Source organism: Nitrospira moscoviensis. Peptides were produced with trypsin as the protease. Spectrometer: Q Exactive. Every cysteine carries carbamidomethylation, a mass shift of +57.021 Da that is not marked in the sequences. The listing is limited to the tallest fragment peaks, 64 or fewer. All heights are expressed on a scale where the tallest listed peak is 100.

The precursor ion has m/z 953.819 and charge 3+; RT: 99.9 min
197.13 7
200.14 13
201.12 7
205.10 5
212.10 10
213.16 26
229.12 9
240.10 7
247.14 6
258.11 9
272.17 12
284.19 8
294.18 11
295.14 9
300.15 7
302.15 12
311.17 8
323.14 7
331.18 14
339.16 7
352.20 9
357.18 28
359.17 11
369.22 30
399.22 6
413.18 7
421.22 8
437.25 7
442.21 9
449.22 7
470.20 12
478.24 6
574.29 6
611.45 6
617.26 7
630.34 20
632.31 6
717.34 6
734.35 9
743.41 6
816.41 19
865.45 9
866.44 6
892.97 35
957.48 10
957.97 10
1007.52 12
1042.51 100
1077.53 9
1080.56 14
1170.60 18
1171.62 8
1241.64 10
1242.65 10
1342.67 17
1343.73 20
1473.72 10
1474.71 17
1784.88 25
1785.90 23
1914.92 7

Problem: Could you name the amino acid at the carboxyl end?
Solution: Arginine, written R.

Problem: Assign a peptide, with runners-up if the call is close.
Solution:
1. VLEGPGFFVEPTIMTAKPEWPVMQR 0.99

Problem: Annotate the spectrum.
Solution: [(212.10, "internal GPG"), (213.16, "b2"), (300.15, "internal LEG"), (302.15, "internal PGF"), (359.17, "internal GPGF"), (399.22, "b4"), (413.18, "internal PEW"), (449.22, "internal PGFF"), (630.34, "y5"), (816.41, "y6"), (892.97, "y15++"), (957.48, "y16++"), (1042.51, "y8"), (1080.56, "y18++"), (1170.60, "y9"), (1241.64, "y10"), (1242.65, "y10 iso1"), (1342.67, "y11"), (1473.72, "y12"), (1474.71, "y12 iso1"), (1784.88, "y15")]

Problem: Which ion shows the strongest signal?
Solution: The signal at m/z 1042.51 corresponds to y8, namely the last 8 residues (PEWPVMQR), charge 1+.